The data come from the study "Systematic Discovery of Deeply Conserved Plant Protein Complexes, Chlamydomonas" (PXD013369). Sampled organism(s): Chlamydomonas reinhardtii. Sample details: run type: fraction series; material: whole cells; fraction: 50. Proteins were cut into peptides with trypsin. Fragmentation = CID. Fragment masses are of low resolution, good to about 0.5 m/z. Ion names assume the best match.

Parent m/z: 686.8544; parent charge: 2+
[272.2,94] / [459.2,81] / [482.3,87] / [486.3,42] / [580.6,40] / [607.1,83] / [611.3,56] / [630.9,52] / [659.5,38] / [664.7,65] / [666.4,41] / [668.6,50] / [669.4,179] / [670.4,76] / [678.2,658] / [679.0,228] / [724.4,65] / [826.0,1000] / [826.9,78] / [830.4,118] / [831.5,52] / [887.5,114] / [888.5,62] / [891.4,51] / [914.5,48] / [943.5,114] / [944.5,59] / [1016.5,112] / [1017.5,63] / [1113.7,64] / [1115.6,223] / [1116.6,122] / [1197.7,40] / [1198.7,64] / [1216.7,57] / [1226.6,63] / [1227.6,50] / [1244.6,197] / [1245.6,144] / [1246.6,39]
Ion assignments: 482.3 [y4] | 486.3 [b4] | 611.3 [y5] | 678.2 [p-H2O(2+)] | 724.4 [y6] | 887.5 [y7] | 888.5 [y7 isotope] | 891.4 [b7] | 1016.5 [y8] | 1017.5 [y8 isotope] | 1115.6 [y9] | 1116.6 [y9 isotope] | 1198.7 [a10] | 1244.6 [y10] | 1245.6 [y10 isotope]
Best match: KEVEYLESFTK
Reliability: 99%
Alternatives: none close
Modified residues: none | Theoretical neutral mass: 1371.6922 Da | Backbone bonds with an ion: 7 of 10 | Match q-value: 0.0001 | Taxon: Chlamydomonas reinhardtii | Stretches of unproven order: S8-K11